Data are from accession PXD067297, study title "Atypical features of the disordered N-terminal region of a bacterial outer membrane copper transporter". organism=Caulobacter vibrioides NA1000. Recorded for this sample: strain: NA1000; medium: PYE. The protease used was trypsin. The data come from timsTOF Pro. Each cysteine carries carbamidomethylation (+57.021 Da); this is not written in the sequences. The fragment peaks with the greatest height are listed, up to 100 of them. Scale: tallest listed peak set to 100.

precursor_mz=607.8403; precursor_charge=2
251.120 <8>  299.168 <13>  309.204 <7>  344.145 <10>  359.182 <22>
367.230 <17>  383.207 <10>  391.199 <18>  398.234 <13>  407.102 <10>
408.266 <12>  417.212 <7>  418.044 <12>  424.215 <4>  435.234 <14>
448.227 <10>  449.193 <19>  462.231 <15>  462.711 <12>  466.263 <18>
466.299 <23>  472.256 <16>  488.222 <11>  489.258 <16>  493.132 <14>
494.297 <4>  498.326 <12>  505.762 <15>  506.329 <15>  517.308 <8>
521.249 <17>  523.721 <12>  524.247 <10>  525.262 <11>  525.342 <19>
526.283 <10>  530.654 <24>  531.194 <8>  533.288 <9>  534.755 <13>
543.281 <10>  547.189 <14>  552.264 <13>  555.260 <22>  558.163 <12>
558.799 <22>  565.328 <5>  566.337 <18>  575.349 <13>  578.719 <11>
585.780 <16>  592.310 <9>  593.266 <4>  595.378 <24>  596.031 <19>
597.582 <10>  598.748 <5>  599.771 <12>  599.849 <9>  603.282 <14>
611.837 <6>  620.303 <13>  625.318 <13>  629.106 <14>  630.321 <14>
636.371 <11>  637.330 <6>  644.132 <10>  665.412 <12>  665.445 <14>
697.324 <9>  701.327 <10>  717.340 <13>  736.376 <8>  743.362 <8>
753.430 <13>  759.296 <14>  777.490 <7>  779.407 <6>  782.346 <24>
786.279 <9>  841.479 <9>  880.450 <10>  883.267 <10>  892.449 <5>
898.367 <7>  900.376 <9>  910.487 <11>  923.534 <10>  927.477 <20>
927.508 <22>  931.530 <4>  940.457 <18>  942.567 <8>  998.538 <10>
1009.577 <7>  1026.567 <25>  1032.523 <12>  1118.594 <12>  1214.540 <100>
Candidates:
1. ANYLASPPLVVA (75%)
2. anything else (25%)
What each peak is:
  498.33 y5
  595.38 y6
  462.23 b4
  620.30 b6
  927.51 b9
  1026.57 b10
  603.28 b6-NH3
  592.31 a6